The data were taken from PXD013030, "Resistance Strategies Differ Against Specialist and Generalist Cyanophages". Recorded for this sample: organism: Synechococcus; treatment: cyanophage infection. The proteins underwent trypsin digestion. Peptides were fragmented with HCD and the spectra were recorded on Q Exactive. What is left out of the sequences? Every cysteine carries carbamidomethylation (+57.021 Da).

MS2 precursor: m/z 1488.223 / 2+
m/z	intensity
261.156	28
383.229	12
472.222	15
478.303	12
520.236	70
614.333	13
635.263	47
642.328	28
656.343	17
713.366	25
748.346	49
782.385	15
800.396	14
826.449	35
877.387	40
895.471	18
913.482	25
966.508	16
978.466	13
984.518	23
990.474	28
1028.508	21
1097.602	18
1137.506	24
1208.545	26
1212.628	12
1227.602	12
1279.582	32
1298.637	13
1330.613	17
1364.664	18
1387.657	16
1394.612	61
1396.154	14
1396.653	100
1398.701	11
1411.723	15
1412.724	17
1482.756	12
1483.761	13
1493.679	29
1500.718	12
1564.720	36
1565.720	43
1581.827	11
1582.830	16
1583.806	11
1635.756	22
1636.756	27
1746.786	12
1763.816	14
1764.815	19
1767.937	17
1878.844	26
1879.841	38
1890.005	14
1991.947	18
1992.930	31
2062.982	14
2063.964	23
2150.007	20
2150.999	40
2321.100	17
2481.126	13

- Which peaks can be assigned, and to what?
  y2 +NK: 261.156
y5 +GSD: 520.236
y6 +D: 635.263
y7 +L: 748.346
y8 +E: 877.387
y9 +L: 990.474
y10 +M(ox): 1137.506
y11 +A: 1208.545
y12 +A: 1279.582
y13 +D: 1394.612
y14 +V: 1493.679
y15 +A: 1564.720
y16 +A: 1635.756
y17 +Q: 1763.816
y18 +D: 1878.844
y21 +SAL: 2150.007
y27 2+: 1396.154
b4: 383.229
b6 +LC: 656.343
b7 +G: 713.366
b8 +L: 826.449
b9 +S: 913.482
b10 +A: 984.518
b11 +L: 1097.602
b12 +D: 1212.628
b14 +QA: 1411.723
b15 +A: 1482.756
b16 +V: 1581.827
y13-CH4SO: 1330.613
y15-CH4SO: 1500.718
y17-NH3: 1746.786
y27-NH3 2+: 1387.657
b5-H2O: 478.303
b9-H2O: 895.471
b10-H2O: 966.508
internal PTLC: 472.222
internal PTLCGL: 642.328
b14 13C: 1412.724
b15 13C: 1483.761
y15 13C: 1565.720
b16 13C: 1582.830
y16 13C: 1636.756
y17 13C: 1764.815
y18 13C: 1879.841
y21 13C: 2150.999

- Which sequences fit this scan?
  IAPTLCGLSALDQAAVDAAM(ox)LELDGSDNK (prob. 0.99)

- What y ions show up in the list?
  y2, y5, y6, y7, y8, y9, y10, y11, y12, y13, y14, y15, y16, y17, y18, y21 and y27.

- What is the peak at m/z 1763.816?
  The m/z 1763.816 peak is y17, meaning the last 17 residues (QAAVDAAMLELDGSDNK), charge 1+.

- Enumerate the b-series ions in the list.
  b4, b6, b7, b8, b9, b10, b11, b12, b14, b15 and b16.

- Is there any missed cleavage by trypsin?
  No missed cleavages.